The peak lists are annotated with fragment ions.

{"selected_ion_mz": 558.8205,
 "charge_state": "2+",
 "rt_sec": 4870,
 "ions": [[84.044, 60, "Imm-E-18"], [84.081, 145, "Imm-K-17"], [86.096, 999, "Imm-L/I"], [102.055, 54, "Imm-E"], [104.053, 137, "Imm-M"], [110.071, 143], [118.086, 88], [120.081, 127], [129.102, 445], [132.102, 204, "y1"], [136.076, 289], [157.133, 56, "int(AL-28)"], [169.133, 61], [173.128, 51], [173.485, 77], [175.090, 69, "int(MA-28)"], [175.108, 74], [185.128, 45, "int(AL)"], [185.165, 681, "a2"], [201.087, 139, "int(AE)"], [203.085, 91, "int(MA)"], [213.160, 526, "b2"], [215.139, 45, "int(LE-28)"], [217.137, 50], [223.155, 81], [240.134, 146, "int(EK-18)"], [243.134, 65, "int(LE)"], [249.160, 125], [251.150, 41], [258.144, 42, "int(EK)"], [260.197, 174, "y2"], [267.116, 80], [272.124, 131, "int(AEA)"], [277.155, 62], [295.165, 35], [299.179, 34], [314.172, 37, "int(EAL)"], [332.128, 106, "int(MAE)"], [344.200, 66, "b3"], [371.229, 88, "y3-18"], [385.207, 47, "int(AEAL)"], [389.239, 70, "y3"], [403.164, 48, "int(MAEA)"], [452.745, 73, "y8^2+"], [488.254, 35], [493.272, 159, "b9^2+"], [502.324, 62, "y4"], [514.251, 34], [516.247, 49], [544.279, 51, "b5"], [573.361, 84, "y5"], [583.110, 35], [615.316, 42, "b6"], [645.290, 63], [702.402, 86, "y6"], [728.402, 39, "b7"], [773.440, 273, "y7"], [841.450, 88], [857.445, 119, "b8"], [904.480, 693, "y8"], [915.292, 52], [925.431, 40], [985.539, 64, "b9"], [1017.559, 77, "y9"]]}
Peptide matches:
  VLMAEALEKL: 99%
Monoisotopic mass: 1115.6260 Da | Precursor error: +0.4 ppm | Share of listed intensity explained: 73% | Bonds covered: 9 of 9 | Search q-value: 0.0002 | From protein: Bromodomain-containing protein 4 (BRD4, O60885) | Residues: 147-156 | Protein's organism: Homo sapiens | Measured neutral mass: 1115.626 Da

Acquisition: The sample was sourced from Homo sapiens. The sample: run type: fraction series; strain: SK-N-MC expressing HLA-A*02:01; material: cells; health: Ewing sarcoma; treatment: interferon gamma; dose: 100 IU/mL; time: 24 h; extract: HLA class I peptides (bb7.2 immunoprecipitation); fraction: 2. No protease was added before measurement. MS/MS on Orbitrap Fusion, fragmentation by HCD.